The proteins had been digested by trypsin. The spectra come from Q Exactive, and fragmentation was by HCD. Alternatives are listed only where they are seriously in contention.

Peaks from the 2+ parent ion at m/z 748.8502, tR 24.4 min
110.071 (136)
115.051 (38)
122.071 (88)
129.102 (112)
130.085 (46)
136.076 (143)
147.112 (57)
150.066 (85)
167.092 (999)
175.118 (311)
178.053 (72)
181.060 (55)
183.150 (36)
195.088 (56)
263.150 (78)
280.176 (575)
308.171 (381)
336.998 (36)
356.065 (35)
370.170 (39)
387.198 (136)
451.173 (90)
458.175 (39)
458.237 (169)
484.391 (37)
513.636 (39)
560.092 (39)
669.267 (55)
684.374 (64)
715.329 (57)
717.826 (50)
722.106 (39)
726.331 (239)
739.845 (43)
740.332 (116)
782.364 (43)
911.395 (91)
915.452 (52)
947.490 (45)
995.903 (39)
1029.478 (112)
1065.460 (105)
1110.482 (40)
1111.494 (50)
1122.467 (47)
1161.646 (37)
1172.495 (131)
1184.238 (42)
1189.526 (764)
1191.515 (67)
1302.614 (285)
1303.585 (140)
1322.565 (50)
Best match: H(cam)LC(cam)NSIQEAPDR 65% / (cam)-HLC(cam)NSIQEAPDR 20%
Precursor neutral mass: 1495.686 Da
Matched peaks (first sequence): 110.07 -> imm. H, 167.09 -> a1, 175.12 -> y1, 280.18 -> a2, 308.17 -> b2, 370.17 -> y3-NH3, 387.20 -> y3, 458.24 -> y4, 669.27 -> b5, 715.33 -> y6, 739.85 -> precursor-H2O++, 740.33 -> precursor-NH3++, 782.36 -> b6, 915.45 -> y8, 1029.48 -> y9, 1110.48 -> b9, 1111.49 -> b9 isotope, 1172.50 -> y10-NH3, 1189.53 -> y10, 1302.61 -> y11, 1322.57 -> b11